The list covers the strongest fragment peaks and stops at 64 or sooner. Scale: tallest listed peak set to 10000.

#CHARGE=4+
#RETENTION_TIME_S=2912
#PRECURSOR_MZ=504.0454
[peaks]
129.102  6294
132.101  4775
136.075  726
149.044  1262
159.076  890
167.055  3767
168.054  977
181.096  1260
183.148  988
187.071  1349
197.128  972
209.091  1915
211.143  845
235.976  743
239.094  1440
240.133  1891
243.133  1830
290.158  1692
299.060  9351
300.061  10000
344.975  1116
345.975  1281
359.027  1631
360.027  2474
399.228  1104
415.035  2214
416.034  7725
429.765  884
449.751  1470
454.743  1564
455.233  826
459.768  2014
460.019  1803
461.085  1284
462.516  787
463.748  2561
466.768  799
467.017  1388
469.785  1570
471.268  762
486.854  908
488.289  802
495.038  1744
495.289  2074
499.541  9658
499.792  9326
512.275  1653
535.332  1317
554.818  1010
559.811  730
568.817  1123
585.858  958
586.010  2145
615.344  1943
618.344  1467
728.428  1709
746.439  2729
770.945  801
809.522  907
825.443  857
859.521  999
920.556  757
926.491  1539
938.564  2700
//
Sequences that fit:
1. EKSKEQLTPLIKKAGTEL 90%
Mods: none; Chemical formula: C89H157N23O29; Monoisotopic mass: 2012.1518 Da; Mass error: +0.4 ppm; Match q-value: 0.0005; Protein match: Apolipoprotein A-II (APOA2, P02652); Taxon: Homo sapiens; Neutral mass: 2012.152 Da
Fragment assignments:
mz,ion
132.10,y(1)+
240.13,b(2)-H2O+
243.13,y(2)-H2O+
463.75,b(8)-H2O++
499.54,precursor-H2O++++
499.79,precursor-NH3++++
512.28,b(9)-H2O++
535.33,y(10)++
568.82,b(10)-H2O++
585.86,y(11)++
586.01,y(16)+++
618.34,y(6)+
728.43,y(7)-H2O+
746.44,y(7)+
770.95,y(14)++
825.44,b(7)-H2O+
859.52,y(8)+
926.49,b(8)-H2O+

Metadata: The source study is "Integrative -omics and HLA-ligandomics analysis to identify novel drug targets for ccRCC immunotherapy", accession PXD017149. The sample originates from Homo sapiens. Experimental condition: material: tumor tissue; clinical group: clear cell renal cell carcinoma; extract: HLA class II peptides (Tü39 and L243 immunoprecipitation). Enzyme: none (no digestion step). Mass spectrometer LTQ Orbitrap, fragmentation HCD.